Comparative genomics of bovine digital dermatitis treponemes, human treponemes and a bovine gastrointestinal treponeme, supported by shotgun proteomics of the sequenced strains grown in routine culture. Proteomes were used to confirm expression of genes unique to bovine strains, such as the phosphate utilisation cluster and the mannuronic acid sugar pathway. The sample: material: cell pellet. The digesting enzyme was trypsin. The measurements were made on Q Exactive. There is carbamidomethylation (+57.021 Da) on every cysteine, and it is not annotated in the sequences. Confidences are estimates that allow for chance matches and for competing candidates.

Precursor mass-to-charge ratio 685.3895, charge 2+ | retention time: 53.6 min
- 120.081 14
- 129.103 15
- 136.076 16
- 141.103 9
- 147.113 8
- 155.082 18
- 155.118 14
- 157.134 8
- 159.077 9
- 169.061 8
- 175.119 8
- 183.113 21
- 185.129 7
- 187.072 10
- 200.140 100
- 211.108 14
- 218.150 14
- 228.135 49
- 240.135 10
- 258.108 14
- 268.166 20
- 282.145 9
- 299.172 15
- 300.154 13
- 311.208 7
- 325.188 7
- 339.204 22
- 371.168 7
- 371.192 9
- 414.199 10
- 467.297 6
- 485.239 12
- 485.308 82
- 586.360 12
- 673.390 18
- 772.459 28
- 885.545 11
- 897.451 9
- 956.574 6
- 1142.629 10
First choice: NLADAIVSTPGLAK
Match confidence: 0.99
Could also be: nothing close
Modifications: none
Matched intensity: 80%
Backbone bonds with an ion: 10 of 13
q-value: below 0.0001
Order not shown by the fragments: N1-L2, P10-L12
Peak annotations: 147.113 y1 +K, 218.150 y2 +A, 485.308 y5 +PGL, 586.360 y6 +T, 673.390 y7 +S, 772.459 y8 +V, 885.545 y9 +I, 956.574 y10 +A, 1142.629 y12 +AD, 228.135 b2 +NL, 299.172 b3 +A, 414.199 b4 +D, 485.239 b5 +A, 129.103 y1-H2O, 211.108 b2-NH3, 282.145 b3-NH3, 200.140 a2, 155.082 PG internal, 157.134 LA-CO internal, 159.077 AD-CO internal, 185.129 LA internal, 187.072 AD internal, 258.108 ADA internal, 268.166 PGL internal, 300.154 LAD internal, 339.204 PGLA internal, 371.192 LADA internal